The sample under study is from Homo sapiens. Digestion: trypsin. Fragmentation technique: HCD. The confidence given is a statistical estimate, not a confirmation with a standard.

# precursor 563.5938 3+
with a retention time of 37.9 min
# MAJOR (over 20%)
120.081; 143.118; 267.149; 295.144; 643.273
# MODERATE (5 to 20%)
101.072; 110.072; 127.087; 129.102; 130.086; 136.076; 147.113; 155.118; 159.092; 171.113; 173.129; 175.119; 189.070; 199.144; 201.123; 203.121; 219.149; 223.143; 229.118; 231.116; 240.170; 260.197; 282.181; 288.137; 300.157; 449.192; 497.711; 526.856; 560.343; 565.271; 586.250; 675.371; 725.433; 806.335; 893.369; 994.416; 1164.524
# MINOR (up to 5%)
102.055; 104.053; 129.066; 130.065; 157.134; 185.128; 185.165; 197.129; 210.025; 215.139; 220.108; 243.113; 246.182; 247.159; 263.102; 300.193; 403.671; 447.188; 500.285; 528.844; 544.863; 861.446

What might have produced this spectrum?
FFVMGITSYGHGC(+57.02)GR
How sure: 99%

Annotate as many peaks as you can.
104.053  M immonium
110.072  H immonium
120.081  F immonium
136.076  Y immonium
143.118  internal-GI-CO
171.113  internal-GI
175.119  y1
189.070  internal-MG
197.129  internal-IT-H2O
203.121  internal-VM-CO
215.139  internal-IT
231.116  internal-VM
267.149  a2
288.137  internal-VMG
295.144  b2
403.671  y7^2
447.188  y8^2
449.192  y4
497.711  y9^2
586.250  y5
643.273  y6
806.335  y7
893.369  y8
994.416  y9
1164.524  y11

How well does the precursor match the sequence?
Computed m/z 563.5939, giving -0.2 ppm error.